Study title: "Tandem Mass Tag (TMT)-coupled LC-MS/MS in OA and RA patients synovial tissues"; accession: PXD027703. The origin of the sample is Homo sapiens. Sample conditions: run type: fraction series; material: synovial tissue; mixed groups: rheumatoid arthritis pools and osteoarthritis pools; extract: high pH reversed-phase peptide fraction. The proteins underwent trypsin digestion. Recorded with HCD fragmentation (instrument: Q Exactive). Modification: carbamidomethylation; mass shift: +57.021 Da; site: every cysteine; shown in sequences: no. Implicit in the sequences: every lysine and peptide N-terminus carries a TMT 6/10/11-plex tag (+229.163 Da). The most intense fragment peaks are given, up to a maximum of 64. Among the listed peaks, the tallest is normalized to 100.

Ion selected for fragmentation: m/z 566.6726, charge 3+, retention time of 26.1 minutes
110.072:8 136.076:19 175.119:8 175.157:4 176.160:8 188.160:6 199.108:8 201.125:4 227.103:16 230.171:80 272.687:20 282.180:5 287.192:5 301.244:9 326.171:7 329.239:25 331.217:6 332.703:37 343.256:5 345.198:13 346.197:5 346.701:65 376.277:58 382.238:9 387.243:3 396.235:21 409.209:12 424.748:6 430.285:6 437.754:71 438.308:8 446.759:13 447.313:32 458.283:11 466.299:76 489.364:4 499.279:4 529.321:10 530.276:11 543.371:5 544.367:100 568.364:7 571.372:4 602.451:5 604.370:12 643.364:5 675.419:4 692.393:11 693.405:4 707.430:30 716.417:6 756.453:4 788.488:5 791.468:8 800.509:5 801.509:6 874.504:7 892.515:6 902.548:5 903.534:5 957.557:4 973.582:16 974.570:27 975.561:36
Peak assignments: {"y1+ +K": 376.277, "y2+ +A": 447.313, "y3+ +P": 544.367, "y3++": 272.687, "y4+ +Y": 707.430, "b1+ +V": 329.239, "b2+ +H": 466.299, "b3++ +P": 282.180, "b4+ +Q[+0.9840]": 692.393, "b4++": 346.701, "b5+ +V": 791.468, "b5++": 396.235, "b6+ +T": 892.515, "b6++": 446.759, "y2-NH3+": 430.285, "b6-H2O+": 874.504, "b6-H2O++": 437.754, "a1+": 301.244, "a2+": 438.308, "int(PQ[+0.9840]-CO)": 199.108, "int(VT)": 201.125, "int(PQ[+0.9840])": 227.103, "int(PQ[+0.9840]V)": 326.171, "immonium H": 110.072, "immonium Y": 136.076, "cleaved tag": 230.171}
Sequence: VHPQ[+0.9840]VTVYPAK
Probability correct: 99%
Could also be: none
Mass error: +2.5 ppm
Organism: Homo sapiens
Precursor neutral mass: 1696.996 Da
Order not fixed by the main ion series: none